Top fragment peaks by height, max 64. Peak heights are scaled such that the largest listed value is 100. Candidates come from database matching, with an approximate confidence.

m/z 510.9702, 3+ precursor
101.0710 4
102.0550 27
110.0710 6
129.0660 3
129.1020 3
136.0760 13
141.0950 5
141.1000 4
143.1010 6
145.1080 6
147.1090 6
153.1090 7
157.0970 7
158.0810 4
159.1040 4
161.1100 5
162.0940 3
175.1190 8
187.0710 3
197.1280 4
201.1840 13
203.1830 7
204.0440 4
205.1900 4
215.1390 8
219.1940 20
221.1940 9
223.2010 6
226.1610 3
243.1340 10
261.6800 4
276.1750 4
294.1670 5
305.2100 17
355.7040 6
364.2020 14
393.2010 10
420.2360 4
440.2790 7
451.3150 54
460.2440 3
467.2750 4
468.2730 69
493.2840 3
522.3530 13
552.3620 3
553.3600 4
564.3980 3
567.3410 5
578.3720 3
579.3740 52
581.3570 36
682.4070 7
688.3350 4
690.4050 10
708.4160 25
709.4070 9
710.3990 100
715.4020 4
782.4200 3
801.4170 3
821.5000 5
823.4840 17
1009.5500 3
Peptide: [+304.2054]-YIEIEGAK[+304.2054] (confidence 0.99)
Modified residues: an iTRAQ 8-plex tag on the N-terminus and an iTRAQ 8-plex tag on K8; Elemental formula: C56[13C]14H115N15[15N]2O20; Monoisotopic mass: 1529.8915 Da; Intensity explained: 68%; Bond coverage: 7 of 7; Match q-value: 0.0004; Protein match: H(+)-exporting diphosphatase (PTTT1_LOCUS30830, A0A8J9TFN5); Organism: Phaeodactylum tricornutum; Neutral mass: 1529.889 Da
Fragment assignments: int. GA-CO (101.0710); imm. E (102.0550); int. GA (129.0660); imm. Y (136.0760); int. EG (187.0710); int. IE-CO (215.1390); y1²⁺ (226.1610); int. IE (243.1340); y2²⁺ (261.6800); cleaved tag (305.2100); a1 (440.2790); y1 (451.3150); b1 (468.2730); y2 (522.3530); a2 (553.3600); y3 (579.3740); b2 (581.3570); a3 (682.4070); y4-H2O (690.4050); y4 (708.4160); b3 (710.3990); y5 (821.5000); b4 (823.4840); b6 (1009.5500)

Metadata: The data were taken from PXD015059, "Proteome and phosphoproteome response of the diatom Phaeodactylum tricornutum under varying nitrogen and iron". Source organism: Phaeodactylum tricornutum. The sample: material: cells. Cleaved with trypsin. MS used: LTQ Orbitrap Velos.